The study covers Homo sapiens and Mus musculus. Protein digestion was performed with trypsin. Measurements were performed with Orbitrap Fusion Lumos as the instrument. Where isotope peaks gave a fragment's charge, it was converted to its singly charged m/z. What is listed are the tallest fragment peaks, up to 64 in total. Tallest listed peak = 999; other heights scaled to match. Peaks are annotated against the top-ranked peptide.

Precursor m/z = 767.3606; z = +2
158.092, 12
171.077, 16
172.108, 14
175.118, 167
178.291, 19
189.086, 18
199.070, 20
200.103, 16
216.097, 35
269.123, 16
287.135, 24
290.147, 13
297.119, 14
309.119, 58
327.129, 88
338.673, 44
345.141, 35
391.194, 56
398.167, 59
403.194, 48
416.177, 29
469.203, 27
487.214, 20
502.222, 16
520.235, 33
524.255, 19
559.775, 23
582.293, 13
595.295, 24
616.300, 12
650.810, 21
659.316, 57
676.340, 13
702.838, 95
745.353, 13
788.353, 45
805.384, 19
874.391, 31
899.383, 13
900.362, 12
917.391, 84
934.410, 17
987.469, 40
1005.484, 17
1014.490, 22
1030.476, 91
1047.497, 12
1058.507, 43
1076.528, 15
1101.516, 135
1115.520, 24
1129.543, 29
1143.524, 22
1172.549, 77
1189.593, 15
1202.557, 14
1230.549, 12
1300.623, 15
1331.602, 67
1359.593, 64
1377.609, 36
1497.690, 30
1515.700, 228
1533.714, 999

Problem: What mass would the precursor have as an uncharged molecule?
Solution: 1532.707 Da, i.e. (m/z − 1.00728) × 2.

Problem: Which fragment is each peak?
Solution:
y1-NH3 158.092
int(QA-CO) 172.108
y1 175.118
a2 189.086
b2-H2O 199.070
int(QA) 200.103
int(SQ) 216.097
y2-NH3 287.135
b3-H2O 327.129
b3 345.141
y3 391.194
b4-H2O 398.167
y6²⁺ 403.194
b4 416.177
b5-H2O 469.203
b5 487.214
y4-H2O 502.222
y4 520.235
y8²⁺ 524.255
y9²⁺ 559.775
b6-H2O 582.293
y10²⁺ 595.295
y11-NH3²⁺ 650.810
y11²⁺ 659.316
y5 676.340
y12²⁺ 702.838
y6-NH3 788.353
y6 805.384
y7-NH3 917.391
y7 934.410
b9 1014.490
y8-NH3 1030.476
y8 1047.497
y9-NH3 1101.516
b10 1143.524
y10-NH3 1172.549
y10 1189.593
a11 1202.557
b11 1230.549
y11-NH3 1300.623
a12 1331.602
b12 1359.593
precursor 1533.714

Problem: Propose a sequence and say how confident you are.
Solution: ESQAALEERESER
Conf.: very strong, 99%